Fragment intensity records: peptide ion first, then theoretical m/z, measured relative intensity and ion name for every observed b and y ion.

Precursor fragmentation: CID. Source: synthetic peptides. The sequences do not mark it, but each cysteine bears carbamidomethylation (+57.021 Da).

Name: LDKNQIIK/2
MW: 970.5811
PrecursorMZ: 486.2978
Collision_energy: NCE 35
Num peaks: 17
147.113 100 y1+
229.118 70 b2+
260.197 130 y2+
300.161 10 b5++
356.703 50 b6++
357.213 50 b3+
372.242 999 y6++
413.245 30 b7++
429.756 609 y7++
471.256 50 b4+
501.340 50 y4+
599.315 60 b5+
615.382 480 y5+
712.399 210 b6+
743.477 260 y6+
825.483 310 b7+
858.504 100 y7+

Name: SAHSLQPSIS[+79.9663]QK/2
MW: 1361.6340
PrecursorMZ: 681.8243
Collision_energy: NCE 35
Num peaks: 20
275.171 30 y2+
296.135 90 b3+
383.167 70 b4+
442.170 120 y3+
496.251 160 b5+
544.742 130 b10++
555.254 40 y4+
602.790 380 y10++
608.772 40 b11++
624.310 999 b6+
638.308 70 y11++
642.286 120 y5+
721.363 60 b7+
739.339 549 y6+
808.395 20 b8+
867.397 20 y7+
921.479 90 b9+
980.481 60 y8+
1067.513 140 y9+
1216.536 10 b11+

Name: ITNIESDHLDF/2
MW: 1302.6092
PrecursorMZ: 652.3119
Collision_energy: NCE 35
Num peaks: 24
215.139 310 b2+
281.113 60 y2+
329.182 120 b3+
394.197 20 y3+
431.682 10 y7++
442.266 180 b4+
455.717 20 b8++
488.225 30 y8++
512.259 20 b9++
531.256 80 y4+
545.246 110 y9++
569.772 999 b10++
571.309 190 b5+
595.770 240 y10++
646.283 10 y5+
733.315 350 y6+
773.368 30 b7+
862.358 609 y7+
910.427 90 b8+
975.442 200 y8+
1023.511 160 b9+
1089.485 809 y9+
1138.537 230 b10+
1190.532 90 y10+

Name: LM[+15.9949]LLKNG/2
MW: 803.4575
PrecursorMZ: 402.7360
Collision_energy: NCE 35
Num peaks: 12
190.082 50 y2+
261.127 400 b2+
308.199 10 b5++
318.177 140 y3+
346.194 80 y6++
365.220 50 b6++
374.211 210 b3+
431.261 200 y4+
487.295 130 b4+
544.345 999 y5+
615.390 80 b5+
691.381 80 y6+

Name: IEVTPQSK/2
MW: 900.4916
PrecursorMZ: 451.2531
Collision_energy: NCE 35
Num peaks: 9
243.134 579 b2+
330.190 20 y6++
342.202 100 b3+
394.711 20 y7++
443.250 70 b4+
459.256 100 y4+
560.304 240 y5+
659.372 999 y6+
788.415 60 y7+

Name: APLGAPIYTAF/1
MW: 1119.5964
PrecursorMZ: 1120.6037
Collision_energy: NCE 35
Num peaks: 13
339.203 70 b4+
410.240 110 b5+
501.234 80 y4+
507.293 40 b6+
620.377 370 b7+
711.371 999 y6+
782.408 100 y7+
783.440 529 b8+
839.430 110 y8+
884.488 470 b9+
952.514 90 y9+
955.525 899 b10+
1049.567 80 y10+

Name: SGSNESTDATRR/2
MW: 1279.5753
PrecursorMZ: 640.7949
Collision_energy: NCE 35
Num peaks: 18
331.220 40 y2+
346.136 20 b4+
403.709 290 y7++
432.268 20 y3+
468.231 70 y8++
475.178 120 b5+
503.305 999 y4+
525.252 60 y9++
553.739 10 b11++
562.210 90 b6+
568.768 150 y10++
597.279 70 y11++
618.332 380 y5+
663.258 20 b7+
719.379 10 y6+
778.285 310 b8+
806.411 50 y7+
1106.471 230 b11+

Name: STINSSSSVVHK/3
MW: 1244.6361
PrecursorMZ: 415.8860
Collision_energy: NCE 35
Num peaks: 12
142.589 30 y2++
189.087 90 b2+
284.172 40 y2+
285.174 30 y5++
328.690 30 y6++
383.240 40 y3+
472.743 230 y9++
482.309 20 y4+
529.285 999 y10++
569.341 30 y5+
579.809 40 y11++
656.373 30 y6+

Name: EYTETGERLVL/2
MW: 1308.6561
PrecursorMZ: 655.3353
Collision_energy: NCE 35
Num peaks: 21
231.170 50 y2+
293.113 30 b2+
344.254 10 y3+
394.161 20 b3+
483.712 50 b8++
500.355 80 y4+
509.282 20 y9++
523.203 20 b4+
540.254 500 b9++
589.788 999 b10++
590.814 230 y10++
624.251 60 b5+
629.398 20 y5+
686.420 80 y6+
787.467 80 y7+
810.315 20 b7+
916.510 30 y8+
966.416 50 b8+
1017.557 70 y9+
1079.500 230 b9+
1178.569 40 b10+